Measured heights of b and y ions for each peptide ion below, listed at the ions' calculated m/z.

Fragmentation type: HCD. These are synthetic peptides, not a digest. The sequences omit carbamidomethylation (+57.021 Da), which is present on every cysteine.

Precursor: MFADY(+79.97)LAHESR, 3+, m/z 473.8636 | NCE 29
571.237,100 = y9++;644.772,40 = y10++;535.719,39 = y8++;599.290,38 = y5;528.253,32 = y4;
262.151,19 = y2;478.205,19 = y7++;391.194,17 = y3;712.374,15 = y6;279.116,11 = b2;
1070.430,10 = y8;175.119,7 = y1;955.403,7 = y7;515.199,5 = b8++;264.630,4 = y4++;
300.148,3 = y5++;356.690,3 = y6++;1141.467,2 = y9

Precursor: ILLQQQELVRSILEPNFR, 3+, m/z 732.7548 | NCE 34
985.545,100 = y16++;929.003,61 = y15++;864.973,56 = y14++;227.175,50 = b2;533.283,36 = y4;
800.944,32 = y13++;1042.087,15 = y17++;775.410,14 = y6;736.915,13 = y12++;672.393,10 = y11++;
566.317,8 = y9++;175.119,6 = y1;615.851,6 = y10++;662.326,6 = y5;975.526,6 = y8;
340.259,4 = b3;888.494,3 = y7;322.187,2 = y2;468.318,2 = b4

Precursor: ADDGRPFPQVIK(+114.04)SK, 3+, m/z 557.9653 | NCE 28
743.412,100 = y12++;589.367,79 = y4;759.342,66 = b7;688.435,58 = y5;800.926,48 = y13++;
457.277,39 = y7++;476.283,38 = y3;492.730,37 = b9++;685.899,30 = y11++;187.071,25 = b2;
984.453,25 = b9;428.701,17 = b8++;542.265,17 = b10++;816.494,14 = y6;234.145,10 = y2;
380.175,10 = b7++;913.547,10 = y7;515.221,8 = b5;1083.522,8 = b10;295.187,6 = y4++;
302.098,5 = b3;147.113,3 = y1;344.721,3 = y5++;306.640,2 = b6++;579.338,2 = y9++;
612.274,2 = b6;657.388,2 = y10++;719.875,2 = b12++;1157.668,1 = y9

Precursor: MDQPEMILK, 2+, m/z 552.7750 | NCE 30
730.417,100 = y6;973.502,29 = y8;247.075,19 = b2;375.133,16 = b3;147.113,14 = y1;
260.197,11 = y2;858.475,9 = y7;373.281,6 = y3;504.321,6 = y4;633.364,5 = y5;
365.712,3 = y6++;601.229,3 = b5

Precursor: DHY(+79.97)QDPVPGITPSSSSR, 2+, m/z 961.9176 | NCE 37
253.093,100 = b2;988.506,74 = y10;1184.627,59 = y12;496.123,40 = b3;739.208,36 = b5;
620.300,26 = y6;624.181,20 = b4;721.348,15 = y7;175.119,10 = y1;935.329,7 = b7;
836.261,5 = b6;262.151,4 = y2;349.183,4 = y3;436.215,4 = y4;891.453,4 = y9;
1299.654,4 = y13;1087.574,3 = y11;834.432,2 = y8